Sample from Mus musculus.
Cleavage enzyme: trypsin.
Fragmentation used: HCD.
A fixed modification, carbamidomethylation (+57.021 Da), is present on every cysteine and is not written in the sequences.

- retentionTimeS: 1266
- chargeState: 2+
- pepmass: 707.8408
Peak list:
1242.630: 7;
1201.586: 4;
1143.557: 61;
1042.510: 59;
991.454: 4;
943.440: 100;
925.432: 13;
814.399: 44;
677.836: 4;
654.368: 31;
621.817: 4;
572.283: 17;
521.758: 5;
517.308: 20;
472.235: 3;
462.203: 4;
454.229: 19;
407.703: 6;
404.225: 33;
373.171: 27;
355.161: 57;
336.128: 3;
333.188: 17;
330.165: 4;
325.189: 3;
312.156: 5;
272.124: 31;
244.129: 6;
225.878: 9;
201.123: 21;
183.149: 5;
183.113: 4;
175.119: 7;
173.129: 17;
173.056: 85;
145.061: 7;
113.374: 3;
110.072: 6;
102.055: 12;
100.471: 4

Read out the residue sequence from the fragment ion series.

The precursor, m/z 707.8408 with charge state 2+, has neutral mass 1413.667 Da.

Reading the y ions from the C-terminus, with water plus a proton (19.018) as the start:
y1 175.119: +156.101 = R
y3 333.188: +158.069 = possibly A + S, or G + T (order not shown)
y4 404.225: +71.037 = A
y5 517.308: +113.083 = L/I
y6 654.368: +137.060 = H
y7 814.399: +160.031 = C(+57.02)
y8 943.440: +129.041 = E
y9 1042.510: +99.070 = V
y10 1143.557: +101.047 = T
y11 1242.630: +99.073 = V
End of the y ladder to MH+: 172.04 = possibly D + G (order not shown)

The b series is read from the N-terminus and starts from a proton (1.007):
b(n) 173.056: +172.049 = possibly D + G (order not shown)
b(n) 272.124: +99.068 = V
b(n) 373.171: +101.047 = T
b(n) 472.235: +99.064 = V

Result: (172.049 Da)VTVECHLA(158.069 Da)R, incomplete where a mass is shown. I and L are not distinguished.

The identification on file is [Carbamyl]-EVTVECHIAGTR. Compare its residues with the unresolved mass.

[Carbamyl]-E accounts for the 172.049 gap (calc. 172.048).
GT accounts for the 158.069 gap (calc. 158.069).
The peptide's calculated mass is 1413.667 Da.

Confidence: 90%
Peaks accounted for: [(102.055, "E immonium"), (110.072, "H immonium"), (145.061, "a1"), (173.056, "b1"), (173.129, "int VT-CO"), (175.119, "y1"), (183.113, "int VT-H2O"), (201.123, "int VT"), (244.129, "a2"), (272.124, "b2"), (312.156, "int TVE-H2O"), (330.165, "int TVE"), (333.188, "y3"), (355.161, "b3-H2O"), (373.171, "b3"), (404.225, "y4"), (407.703, "y7^2+"), (454.229, "b4-H2O"), (472.235, "b4"), (517.308, "y5"), (521.758, "y9^2+"), (572.283, "y10^2+"), (621.817, "y11^2+"), (654.368, "y6"), (814.399, "y7"), (925.432, "y8-H2O"), (943.440, "y8"), (1042.510, "y9"), (1143.557, "y10"), (1242.630, "y11")]